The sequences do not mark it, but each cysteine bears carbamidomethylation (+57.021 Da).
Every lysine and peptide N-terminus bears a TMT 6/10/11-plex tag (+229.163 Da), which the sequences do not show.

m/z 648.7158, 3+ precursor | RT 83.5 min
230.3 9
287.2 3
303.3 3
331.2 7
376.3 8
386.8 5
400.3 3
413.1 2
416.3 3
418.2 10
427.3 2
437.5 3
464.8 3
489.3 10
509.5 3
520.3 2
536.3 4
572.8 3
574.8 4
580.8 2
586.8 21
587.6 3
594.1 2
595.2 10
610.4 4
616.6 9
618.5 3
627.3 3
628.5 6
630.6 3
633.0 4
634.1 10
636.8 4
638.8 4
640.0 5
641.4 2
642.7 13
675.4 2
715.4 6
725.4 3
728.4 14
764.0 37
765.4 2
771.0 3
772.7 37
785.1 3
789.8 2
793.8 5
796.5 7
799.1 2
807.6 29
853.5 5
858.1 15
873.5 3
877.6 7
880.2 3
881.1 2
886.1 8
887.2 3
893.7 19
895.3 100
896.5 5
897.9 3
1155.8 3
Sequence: TSPPLAGYRPGELK
Confidence in the match: very strong
Mods: only the fixed ones | Chemical formula: C83[13C]8H148N20[15N]2O24 | Calculated monoisotopic mass: 1943.1246 Da | Bond coverage: 12 of 13 | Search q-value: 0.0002 | Source protein: U3 small nucleolar RNA-associated protein 6 (PAPYR_1408, A0ABQ8USW3) | Position in protein: 353-366 | Observed mass: 1943.126 Da
Peak assignments:
772.7,y5
764.0,y12++
807.6,y13++
586.8,b9++
728.4,b12++
642.7,prec-H2O+++
489.3,y2
418.2,b2
376.3,y1
331.2,b1
796.5,b6
715.4,y11++
386.8,y5++
853.5,b7
610.4,y9++
574.8,y8++
785.1,b13++
464.8,y6++
400.3,b2-H2O
618.5,y3
303.3,a1
675.4,y4
427.3,b7++

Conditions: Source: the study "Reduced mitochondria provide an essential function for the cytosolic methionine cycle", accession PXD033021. The sample derives from Paratrimastix pyriformis. Conditions of this sample: material: cells; tmt channels: differential centrifugation subcellular fractions (LOPIT). Proteolytic enzyme: trypsin. The measurements used Orbitrap Fusion as the mass spectrometer and CID for fragmentation. Fragment tolerance: 0.5 m/z.